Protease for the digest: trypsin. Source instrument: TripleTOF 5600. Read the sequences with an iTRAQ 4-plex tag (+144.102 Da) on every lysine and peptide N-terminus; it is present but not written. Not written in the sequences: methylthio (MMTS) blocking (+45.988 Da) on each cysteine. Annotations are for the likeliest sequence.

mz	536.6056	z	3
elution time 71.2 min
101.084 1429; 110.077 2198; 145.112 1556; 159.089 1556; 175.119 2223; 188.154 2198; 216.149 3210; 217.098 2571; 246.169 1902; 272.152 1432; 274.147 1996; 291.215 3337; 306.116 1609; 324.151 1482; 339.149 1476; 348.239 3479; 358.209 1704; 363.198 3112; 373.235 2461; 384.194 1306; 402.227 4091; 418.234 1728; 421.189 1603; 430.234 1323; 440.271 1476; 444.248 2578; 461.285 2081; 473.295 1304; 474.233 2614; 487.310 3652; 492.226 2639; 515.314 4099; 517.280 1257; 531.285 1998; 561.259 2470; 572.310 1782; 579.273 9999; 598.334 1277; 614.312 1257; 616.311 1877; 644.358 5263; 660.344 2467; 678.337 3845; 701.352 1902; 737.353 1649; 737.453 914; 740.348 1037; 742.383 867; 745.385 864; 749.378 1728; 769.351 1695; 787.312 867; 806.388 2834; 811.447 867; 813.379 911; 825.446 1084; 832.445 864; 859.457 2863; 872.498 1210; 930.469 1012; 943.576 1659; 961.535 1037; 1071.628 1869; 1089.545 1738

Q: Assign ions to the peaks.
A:
175.119: y1
363.198: y3
579.273: y5
678.337: y6
749.378: y7
806.388: y8
216.149: b1
402.227: b2
515.314: b3
644.358: b4
859.457: b7
930.469: b8
474.233: y4-H2O
561.259: y5-H2O
660.344: y6-H2O
188.154: a1
487.310: a3
159.089: Imm-W

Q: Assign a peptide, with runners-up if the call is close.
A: AWLEGTGAVSETSR
Confidence in the match: 99%
Other contenders: none

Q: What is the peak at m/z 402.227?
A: That's b2 at m/z 402.227, in other words the first 2 residues (AW), charge 1+.

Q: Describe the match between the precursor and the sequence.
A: Calculation gives m/z 536.6097, hence an error of -7.6 ppm.

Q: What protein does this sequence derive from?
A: M61 family peptidase (DN052_15120, A0A2W1JZU6), residues 586 to 599.

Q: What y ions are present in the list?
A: y1, y3, y5, y6, y7 and y8.